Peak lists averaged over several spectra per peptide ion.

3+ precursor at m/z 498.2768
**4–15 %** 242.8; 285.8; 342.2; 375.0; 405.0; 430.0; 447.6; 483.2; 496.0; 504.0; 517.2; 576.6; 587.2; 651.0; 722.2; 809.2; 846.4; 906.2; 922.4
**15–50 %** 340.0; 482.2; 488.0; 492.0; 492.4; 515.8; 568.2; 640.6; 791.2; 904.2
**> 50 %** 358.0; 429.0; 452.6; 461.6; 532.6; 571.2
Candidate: VIQYFASIAAAPGGK (confidence 99%)
Mods: none | Elemental formula: C70H109N17O19 | Calculated monoisotopic mass: 1491.8086 Da
What each peak is: 285.8 [y7++] | 340.0 [y4-H2O] | 358.0 [y4] | 405.0 [b7++] | 429.0 [y5] | 430.0 [y5 M+1] | 452.6 [b8-H2O++] | 461.6 [b8++] | 482.2 [y6-H2O] | 488.0 [b9-H2O++] | 492.4 [parent-H2O+++] | 504.0 [b4] | 532.6 [b10++] | 568.2 [b11++] | 571.2 [y7] | 576.6 [y12++] | 640.6 [y13++] | 651.0 [b5] | 722.2 [b6] | 791.2 [b7-H2O] | 809.2 [b7] | 922.4 [b8]

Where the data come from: Species: Danio rerio. The peptide ions were fragmented by CID. Low-resolution MS/MS; allow 0.5 m/z on fragment masses.